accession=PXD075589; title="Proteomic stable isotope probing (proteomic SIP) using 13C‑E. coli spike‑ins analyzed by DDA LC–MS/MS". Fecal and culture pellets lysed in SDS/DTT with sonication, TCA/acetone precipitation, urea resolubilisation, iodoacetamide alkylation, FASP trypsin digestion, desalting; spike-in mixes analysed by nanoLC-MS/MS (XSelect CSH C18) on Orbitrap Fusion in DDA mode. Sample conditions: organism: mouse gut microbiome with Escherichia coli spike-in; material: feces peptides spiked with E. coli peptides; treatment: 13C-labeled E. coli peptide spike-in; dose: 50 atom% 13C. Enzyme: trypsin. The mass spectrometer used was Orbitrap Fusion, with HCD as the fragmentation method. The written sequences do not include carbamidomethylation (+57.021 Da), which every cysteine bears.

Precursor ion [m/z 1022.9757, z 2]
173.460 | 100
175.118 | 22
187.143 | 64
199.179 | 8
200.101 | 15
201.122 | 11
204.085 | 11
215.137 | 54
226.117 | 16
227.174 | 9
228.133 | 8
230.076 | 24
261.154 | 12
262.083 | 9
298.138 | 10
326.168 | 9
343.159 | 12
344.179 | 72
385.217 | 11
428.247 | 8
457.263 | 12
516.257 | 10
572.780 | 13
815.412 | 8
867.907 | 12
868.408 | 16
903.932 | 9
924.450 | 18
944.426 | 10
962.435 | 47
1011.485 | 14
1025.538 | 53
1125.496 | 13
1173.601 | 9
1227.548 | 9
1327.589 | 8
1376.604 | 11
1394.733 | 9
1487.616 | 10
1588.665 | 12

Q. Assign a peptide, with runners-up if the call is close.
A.
1) TIEITCTTYPYADMHTK | high, 99%

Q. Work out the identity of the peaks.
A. 187.14 (a2), 215.14 (b2), 262.08 (TC internal), 326.17 (b3-18), 344.18 (b3), 385.22 (y3), 457.26 (b4), 516.26 (y4), 944.43 (y8-18), 962.44 (y8), 1125.50 (y9), 1327.59 (y11), 1487.62 (y12), 1588.67 (y13)